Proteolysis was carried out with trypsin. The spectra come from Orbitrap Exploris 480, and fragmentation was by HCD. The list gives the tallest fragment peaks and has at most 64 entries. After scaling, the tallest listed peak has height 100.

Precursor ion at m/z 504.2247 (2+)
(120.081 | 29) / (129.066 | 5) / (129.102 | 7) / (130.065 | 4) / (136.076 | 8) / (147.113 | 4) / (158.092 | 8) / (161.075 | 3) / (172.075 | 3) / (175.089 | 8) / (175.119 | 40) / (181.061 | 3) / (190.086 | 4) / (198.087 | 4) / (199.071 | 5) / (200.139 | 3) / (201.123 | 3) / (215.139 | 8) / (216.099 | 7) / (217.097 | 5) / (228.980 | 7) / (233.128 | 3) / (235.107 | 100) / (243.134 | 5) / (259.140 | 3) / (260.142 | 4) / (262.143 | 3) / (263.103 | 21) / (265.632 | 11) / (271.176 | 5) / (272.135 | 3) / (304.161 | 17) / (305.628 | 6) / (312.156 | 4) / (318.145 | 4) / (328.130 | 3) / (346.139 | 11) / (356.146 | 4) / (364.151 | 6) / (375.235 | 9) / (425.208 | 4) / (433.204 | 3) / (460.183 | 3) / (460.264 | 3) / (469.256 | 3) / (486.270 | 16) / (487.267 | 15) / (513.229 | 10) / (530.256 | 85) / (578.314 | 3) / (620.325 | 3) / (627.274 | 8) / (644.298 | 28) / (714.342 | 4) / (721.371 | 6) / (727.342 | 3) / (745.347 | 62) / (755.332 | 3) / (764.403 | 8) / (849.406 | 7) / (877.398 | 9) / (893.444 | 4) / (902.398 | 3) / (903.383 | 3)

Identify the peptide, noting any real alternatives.
- DFTNPEER [99%]

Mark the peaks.
175.119: y1 | 304.161: y2 | 433.204: y3 | 530.256: y4 | 265.632: y4(2+) | 644.298: y5 | 745.347: y6 | 263.103: b2 | 364.151: b3 | 158.092: y1-NH3 | 513.229: y4-NH3 | 627.274: y5-NH3 | 727.342: y6-H2O | 346.139: b3-H2O | 460.183: b4-H2O | 235.107: a2 | 198.087: int. TN-H2O | 216.099: int. TN | 356.146: int. PEE | 120.081: immonium F

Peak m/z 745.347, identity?
Peak m/z 745.347 -> y6: the last 6 residues (TNPEER), charge 1+.

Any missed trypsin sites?
No missed cleavages.

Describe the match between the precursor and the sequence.
Compared with the calculated m/z (504.2251), the error amounts to -0.7 ppm.